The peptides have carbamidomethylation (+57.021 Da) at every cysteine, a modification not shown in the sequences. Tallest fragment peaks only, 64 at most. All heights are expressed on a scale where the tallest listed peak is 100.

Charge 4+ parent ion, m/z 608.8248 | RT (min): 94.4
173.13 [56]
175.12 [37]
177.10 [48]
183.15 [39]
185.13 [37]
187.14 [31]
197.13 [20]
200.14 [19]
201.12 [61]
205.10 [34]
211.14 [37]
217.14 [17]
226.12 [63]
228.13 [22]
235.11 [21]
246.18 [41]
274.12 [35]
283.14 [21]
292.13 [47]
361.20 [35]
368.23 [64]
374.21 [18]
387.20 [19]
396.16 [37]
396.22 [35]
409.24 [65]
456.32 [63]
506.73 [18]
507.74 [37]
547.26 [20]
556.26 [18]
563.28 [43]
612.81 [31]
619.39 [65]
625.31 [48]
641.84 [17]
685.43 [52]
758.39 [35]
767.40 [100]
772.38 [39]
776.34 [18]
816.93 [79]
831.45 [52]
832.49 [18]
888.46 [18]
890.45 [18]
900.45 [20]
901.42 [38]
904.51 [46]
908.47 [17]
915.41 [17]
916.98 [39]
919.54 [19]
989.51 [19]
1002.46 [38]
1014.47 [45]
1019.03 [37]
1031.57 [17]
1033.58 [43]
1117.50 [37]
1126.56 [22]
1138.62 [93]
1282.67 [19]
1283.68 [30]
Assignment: GPAGLGFSIVGGHGSPHGDLPIYVK
Estimated probability: 0.99
Competing matches: none
Molecular formula: C112H170N30O31; Calculated mass: 2431.2648 Da; Precursor error: +2.2 ppm; Intensity explained: 42%; Cleavages seen: 12 of 24; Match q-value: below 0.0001; Stretches of unproven order: G1-A3, G6-F7, S8-I9, G11-H13, G14-S15, P16-H17, G18-L20, P21-I22, V24-K25
Interpreted peaks: b3 (226.12), int(GLG) (228.13), y2 (246.18), int(GFS-H2O) (274.12), b4 (283.14), int(GFS) (292.13), a5 (368.23), int(PIY) (374.21), b5 (396.22), y3 (409.24), y5 (619.39), y12(2+) (641.84), y15-H2O(2+) (758.39), y15(2+) (767.40), y16(2+) (816.93), y8 (904.51), y18-NH3(2+) (908.47), y18(2+) (916.98), y20(2+) (1019.03), y10 (1138.62), y12 (1282.67), y12 M+1 (1283.68)

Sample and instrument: Sample source (organism): Mytilus edulis. Experimental condition: material: digestive gland mitochondria; extract: phosphoprotein enrichment; treatment: hypoxia-reoxygenation (10 min anoxia, 15 min reoxygenation). The digest was prepared with trypsin. The measurements were made on Q Exactive.